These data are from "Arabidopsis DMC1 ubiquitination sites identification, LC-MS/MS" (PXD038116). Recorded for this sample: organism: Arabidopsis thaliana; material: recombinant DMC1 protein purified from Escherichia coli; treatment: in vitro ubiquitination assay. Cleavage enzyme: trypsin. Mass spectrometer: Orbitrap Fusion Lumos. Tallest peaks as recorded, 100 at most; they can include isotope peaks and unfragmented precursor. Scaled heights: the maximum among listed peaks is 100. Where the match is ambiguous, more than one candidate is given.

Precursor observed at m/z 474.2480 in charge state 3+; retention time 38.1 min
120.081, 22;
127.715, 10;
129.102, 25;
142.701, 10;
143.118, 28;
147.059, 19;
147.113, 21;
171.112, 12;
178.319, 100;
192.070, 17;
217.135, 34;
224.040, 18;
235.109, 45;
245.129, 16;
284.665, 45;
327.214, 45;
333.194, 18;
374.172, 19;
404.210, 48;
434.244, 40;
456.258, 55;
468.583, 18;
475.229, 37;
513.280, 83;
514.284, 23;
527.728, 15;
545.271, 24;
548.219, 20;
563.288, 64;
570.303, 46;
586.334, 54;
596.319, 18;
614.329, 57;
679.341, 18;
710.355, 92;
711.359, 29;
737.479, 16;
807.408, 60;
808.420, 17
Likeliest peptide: RAVEGTPFEC[Propionamide]LK
Est. probability: 99%
Also possible: none close
Elemental formula: C62H101N17O19S
Calculated mass: 1419.7180 Da
Bond coverage: 8 of 11
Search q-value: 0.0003
Measured neutral mass: 1419.722 Da
Residues whose order the peaks leave open: R1-V3, C10-L11
Ions assigned: 120.081 F immonium; 129.102 y1-H2O; 143.118 internal-AV-CO; 147.113 y1; 171.112 internal-AV; 217.135 internal-PF-CO; 245.129 internal-PF; 327.214 b3; 374.172 internal-PFE; 404.210 y6 2+; 434.244 y3; 456.258 b4; 513.280 b5; 514.284 b5 isotope; 545.271 y4-H2O; 548.219 internal-PFEC[Propionamide]; 563.288 y4; 586.334 a6; 596.319 b6-H2O; 614.329 b6; 710.355 y5; 711.359 y5 isotope; 807.408 y6